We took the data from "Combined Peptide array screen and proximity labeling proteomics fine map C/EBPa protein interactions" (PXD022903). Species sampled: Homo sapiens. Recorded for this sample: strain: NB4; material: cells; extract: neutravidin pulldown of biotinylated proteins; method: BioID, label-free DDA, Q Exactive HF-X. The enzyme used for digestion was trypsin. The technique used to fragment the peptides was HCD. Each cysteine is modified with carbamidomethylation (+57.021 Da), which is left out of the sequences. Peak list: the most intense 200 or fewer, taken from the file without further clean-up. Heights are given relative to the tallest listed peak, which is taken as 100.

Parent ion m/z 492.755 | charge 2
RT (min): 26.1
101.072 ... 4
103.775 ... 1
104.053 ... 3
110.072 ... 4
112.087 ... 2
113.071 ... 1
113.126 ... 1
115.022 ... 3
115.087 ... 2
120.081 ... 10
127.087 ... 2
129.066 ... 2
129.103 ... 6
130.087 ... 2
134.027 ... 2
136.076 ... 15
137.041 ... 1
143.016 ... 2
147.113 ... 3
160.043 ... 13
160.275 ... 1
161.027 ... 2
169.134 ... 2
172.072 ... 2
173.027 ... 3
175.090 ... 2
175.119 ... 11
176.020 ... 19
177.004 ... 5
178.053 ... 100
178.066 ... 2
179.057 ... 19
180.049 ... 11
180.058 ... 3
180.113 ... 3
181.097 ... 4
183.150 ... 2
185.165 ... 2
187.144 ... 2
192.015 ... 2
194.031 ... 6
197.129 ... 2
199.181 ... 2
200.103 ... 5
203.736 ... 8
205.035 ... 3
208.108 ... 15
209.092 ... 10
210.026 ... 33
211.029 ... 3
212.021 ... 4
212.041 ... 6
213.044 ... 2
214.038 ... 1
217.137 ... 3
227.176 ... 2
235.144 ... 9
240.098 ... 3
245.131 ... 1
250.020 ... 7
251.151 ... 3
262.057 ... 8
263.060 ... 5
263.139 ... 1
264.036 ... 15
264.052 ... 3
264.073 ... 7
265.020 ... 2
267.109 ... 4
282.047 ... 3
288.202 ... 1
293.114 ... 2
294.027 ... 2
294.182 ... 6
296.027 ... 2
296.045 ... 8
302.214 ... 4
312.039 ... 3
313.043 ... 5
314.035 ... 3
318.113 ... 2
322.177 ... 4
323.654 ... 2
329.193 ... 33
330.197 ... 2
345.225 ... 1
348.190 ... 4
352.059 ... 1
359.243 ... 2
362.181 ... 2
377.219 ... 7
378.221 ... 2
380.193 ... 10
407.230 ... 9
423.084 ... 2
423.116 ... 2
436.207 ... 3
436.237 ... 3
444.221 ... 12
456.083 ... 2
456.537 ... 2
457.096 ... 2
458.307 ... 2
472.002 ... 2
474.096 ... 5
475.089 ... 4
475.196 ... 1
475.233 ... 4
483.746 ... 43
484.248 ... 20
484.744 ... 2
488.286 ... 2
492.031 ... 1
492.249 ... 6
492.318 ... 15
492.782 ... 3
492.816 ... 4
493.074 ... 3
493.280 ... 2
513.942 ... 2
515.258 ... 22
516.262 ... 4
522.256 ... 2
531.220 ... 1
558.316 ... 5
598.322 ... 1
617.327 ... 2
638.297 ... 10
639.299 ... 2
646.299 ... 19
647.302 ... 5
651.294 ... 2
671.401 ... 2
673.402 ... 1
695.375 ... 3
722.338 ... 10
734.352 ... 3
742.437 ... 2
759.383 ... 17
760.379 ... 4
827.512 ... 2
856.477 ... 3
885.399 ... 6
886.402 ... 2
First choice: QPIMADGPR (0.90)
Modifications: none | Chemical formula: C41H69N13O13S | Calculated monoisotopic mass: 983.4859 Da | Bond coverage: 6 of 8 | Source protein: Zinc finger E-box-binding homeobox 2 (ZEB2, O60315) | Location: 3-11 | Organism: Homo sapiens | Order not fixed by the main ion series: Q1-P2, G7-P8
Annotation: 101.07 = a1 | 104.05 = immonium M | 112.09 = immonium R-17 | 175.12 = y1 | 208.11 = b2-18 | 209.09 = b2-17 | 318.11 = int. MAD | 322.18 = b3-17 | 323.65 = y6^2+ | 329.19 = y3 | 330.20 = y3 M+1 | 380.19 = y7^2+ | 444.22 = y4 | 483.75 = precursor-18^2+ | 484.25 = precursor-18^2+ M+1 | 484.74 = precursor-18^2+ M+2 | 515.26 = y5 | 516.26 = y5 M+1 | 638.30 = b6-18 | 639.30 = b6-18 M+1 | 646.30 = y6 | 647.30 = y6 M+1 | 759.38 = y7
Probably mixed in: VYAEDPYK/2 at m/z 492.74, with 147.11 = y1 | 263.14 = b2 | 407.23 = y3 | 522.26 = y4 | 722.34 = y6 | 885.40 = y7